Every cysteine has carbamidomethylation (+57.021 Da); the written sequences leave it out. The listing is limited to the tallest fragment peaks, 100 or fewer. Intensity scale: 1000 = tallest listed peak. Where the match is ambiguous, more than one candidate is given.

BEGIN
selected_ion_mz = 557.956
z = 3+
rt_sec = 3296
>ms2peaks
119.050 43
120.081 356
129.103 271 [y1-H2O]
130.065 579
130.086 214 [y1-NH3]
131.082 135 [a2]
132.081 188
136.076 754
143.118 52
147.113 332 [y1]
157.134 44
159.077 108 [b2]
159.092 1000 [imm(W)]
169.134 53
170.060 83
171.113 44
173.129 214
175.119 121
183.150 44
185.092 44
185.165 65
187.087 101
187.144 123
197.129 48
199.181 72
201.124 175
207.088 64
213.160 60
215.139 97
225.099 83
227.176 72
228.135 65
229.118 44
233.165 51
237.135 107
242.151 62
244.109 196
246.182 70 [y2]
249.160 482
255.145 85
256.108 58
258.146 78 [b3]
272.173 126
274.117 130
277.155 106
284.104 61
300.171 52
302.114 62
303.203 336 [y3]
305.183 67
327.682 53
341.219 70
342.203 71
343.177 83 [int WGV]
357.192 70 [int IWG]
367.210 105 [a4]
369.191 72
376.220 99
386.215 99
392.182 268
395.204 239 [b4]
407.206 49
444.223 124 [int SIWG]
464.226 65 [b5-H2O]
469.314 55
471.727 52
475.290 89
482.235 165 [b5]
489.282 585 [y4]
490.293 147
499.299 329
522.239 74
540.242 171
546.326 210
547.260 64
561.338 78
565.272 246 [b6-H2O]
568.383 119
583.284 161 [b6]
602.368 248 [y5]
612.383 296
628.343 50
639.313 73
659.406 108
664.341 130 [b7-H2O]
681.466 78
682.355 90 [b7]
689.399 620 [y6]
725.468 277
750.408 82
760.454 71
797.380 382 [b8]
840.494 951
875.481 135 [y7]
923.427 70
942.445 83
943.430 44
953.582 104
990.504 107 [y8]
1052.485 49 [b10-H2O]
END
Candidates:
1. SAVHSTVDWSIWGVK | 0.99
Mods: none | Monoisotopic mass: 1670.8417 Da | Share of listed intensity explained: 39% | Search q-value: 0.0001 | Measured neutral mass: 1670.846 Da | Residues the ladder does not order: S1-A2
Further peaks fit a co-eluting peptide: YLDLILNPR/2 at m/z 558.83, with y1 175.119, y2 272.173, b2 277.155, y3 386.215, b3 392.182, y4 499.299, y5 612.383, y6 725.468, y7 840.494, y8 953.582

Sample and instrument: The digesting enzyme was trypsin. These are HCD spectra.